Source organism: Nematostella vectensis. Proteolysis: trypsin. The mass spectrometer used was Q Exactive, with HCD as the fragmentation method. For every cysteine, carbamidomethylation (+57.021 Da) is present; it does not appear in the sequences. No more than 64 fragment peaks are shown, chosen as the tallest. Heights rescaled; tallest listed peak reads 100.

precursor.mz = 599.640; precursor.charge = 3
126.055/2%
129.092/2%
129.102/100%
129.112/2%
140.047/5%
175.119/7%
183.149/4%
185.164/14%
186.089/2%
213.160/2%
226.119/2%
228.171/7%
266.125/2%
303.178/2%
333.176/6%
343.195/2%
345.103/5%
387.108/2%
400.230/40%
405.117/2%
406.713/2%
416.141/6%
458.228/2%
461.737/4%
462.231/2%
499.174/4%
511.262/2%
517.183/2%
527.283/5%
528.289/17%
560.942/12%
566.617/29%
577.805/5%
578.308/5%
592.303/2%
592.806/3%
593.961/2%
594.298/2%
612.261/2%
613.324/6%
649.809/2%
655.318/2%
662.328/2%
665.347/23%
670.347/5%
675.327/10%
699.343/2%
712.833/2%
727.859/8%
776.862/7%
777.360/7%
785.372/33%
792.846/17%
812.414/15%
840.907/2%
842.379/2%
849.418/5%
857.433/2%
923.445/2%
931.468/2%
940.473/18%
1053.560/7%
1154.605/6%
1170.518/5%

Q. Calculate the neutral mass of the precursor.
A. 1795.898 Da, which is the difference m/z − 1.00728 multiplied by 3.

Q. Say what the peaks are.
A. 175.12: y1 +R, 303.18: y2 +Q, 400.23: y3 +P, 528.29: y4 +Q, 665.35: y5 +H, 333.18: y5^2+, 812.41: y6 +F, 406.71: y6^2+, 940.47: y7 +Q, 1053.56: y8 +I, 527.28: y8^2+, 1154.61: y9 +T, 577.81: y9^2+, 613.32: y10^2+ +A, 670.35: y11^2+ +N, 727.86: y12^2+ +D, 785.37: y13^2+ +D, 849.42: y14^2+ +K, 566.62: y14^3+, 228.17: b2 +VK, 343.20: b3 +D, 458.23: b4 +D, 857.43: b8, 699.34: b12^2+, 511.26: y4-NH3, 923.45: y7-NH3, 462.23: y7-NH3^2+, 776.86: y13-NH3^2+, 840.91: y14-NH3^2+, 593.96: parent-NH3^3+, 186.09: NA internal, 226.12: QP internal, 266.13: HQ internal, 345.10: DDN internal, 416.14: DDNA internal, 129.11: immonium R, 578.31: y9^2+ M+1, 594.30: parent-NH3^3+ M+1, 777.36: y13-NH3^2+ M+1

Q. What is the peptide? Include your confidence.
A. VKDDNATIQFHQPQR (confident)